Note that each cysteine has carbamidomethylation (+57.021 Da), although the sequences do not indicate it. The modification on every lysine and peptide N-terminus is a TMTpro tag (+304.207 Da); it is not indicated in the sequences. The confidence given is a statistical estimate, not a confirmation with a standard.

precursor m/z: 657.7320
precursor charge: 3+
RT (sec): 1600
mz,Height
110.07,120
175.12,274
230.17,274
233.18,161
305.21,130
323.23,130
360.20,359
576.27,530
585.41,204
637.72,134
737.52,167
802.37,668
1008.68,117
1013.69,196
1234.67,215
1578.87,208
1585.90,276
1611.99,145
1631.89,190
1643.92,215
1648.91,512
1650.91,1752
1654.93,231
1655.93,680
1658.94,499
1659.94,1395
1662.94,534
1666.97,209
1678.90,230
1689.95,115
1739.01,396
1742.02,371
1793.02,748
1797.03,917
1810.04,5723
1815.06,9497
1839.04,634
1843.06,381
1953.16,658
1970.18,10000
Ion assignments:
- y1, 175.12
- y3, 360.20
- y5, 576.27
- y7, 802.37
- y8, 1234.67
- b1, 737.52
- b2++, 585.41
- b6, 1611.99
- tag ion, 305.21
Possible peptides: {"KKPESEQGR": "probable"}
PTMs: only the fixed ones; Formula: C67[13C]21H150N18[15N]6O25; Calculated mass: 1970.1731 Da; Matched intensity: 7%; Bond coverage: 5 of 8; Taxon: Rattus norvegicus; Neutral mass: 1970.174 Da; Order taken from the database: P3-E4, S5-E6, Q7-G8

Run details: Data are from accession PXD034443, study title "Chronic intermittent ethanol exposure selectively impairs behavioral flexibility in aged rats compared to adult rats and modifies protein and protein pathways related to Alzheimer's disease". The sample comes from Rattus norvegicus. Sample conditions: material: hippocampus; time: young adult (8 weeks old at start); tmt mix: ethanol gavage and water gavage rats; fraction: 12. The digesting enzyme was trypsin. The experiment used Q Exactive HF as its mass spectrometer.